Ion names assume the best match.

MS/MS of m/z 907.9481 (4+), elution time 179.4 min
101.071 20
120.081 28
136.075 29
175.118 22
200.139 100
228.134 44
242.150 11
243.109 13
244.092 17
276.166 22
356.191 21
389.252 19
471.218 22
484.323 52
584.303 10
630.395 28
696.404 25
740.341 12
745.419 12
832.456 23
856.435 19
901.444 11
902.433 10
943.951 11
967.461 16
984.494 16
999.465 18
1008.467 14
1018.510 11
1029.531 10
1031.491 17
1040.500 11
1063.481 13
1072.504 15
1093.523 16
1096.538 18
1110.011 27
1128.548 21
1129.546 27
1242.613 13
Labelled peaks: [(200.139, "a2"), (484.323, "y4-H2O"), (228.134, "b2"), (630.395, "y5"), (120.081, "F immonium"), (1129.546, "b10-NH3"), (832.456, "y7"), (471.218, "b4"), (175.118, "y1"), (276.166, "y2"), (1128.548, "y18²⁺"), (356.191, "b3"), (101.071, "Q immonium"), (389.252, "y3"), (999.465, "y16-NH3²⁺"), (1096.538, "y18-CH4SO²⁺"), (244.092, "internal QD"), (1093.523, "y9"), (1242.613, "b11-H2O"), (1063.481, "y17-NH3²⁺"), (243.109, "internal QN"), (745.419, "y6"), (242.150, "internal IQ"), (943.951, "y15²⁺"), (901.444, "b8-H2O"), (1018.510, "b9"), (1029.531, "y9-CH4SO"), (584.303, "b5"), (902.433, "b8-NH3")]
Candidates, best first:
  NIQDLTSFVQNLLQQM(+15.99)QDKFQNM(+15.99)SDQIITR [very likely, 90%]
PTMs: oxidation on M16 and oxidation on M23
Molecular formula: C154H250N44O53S2
Precursor error: -0.8 ppm
Cleavages seen: 14 of 29
Source protein: Heat shock factor-binding protein 1 (DPMN_140410, A0A9D4G7J8)
Protein positions: 54-83
Neutral mass: 3627.763 Da
Order not fixed by the main ion series: N1-I2, T6-V9, Q10-L12, L13-Q15, M16-Q21, N22-M23, Q26-I27

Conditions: The material is from Dreissena rostriformis bugensis. Enzyme: trypsin. The instrument used was Q Exactive HF-X.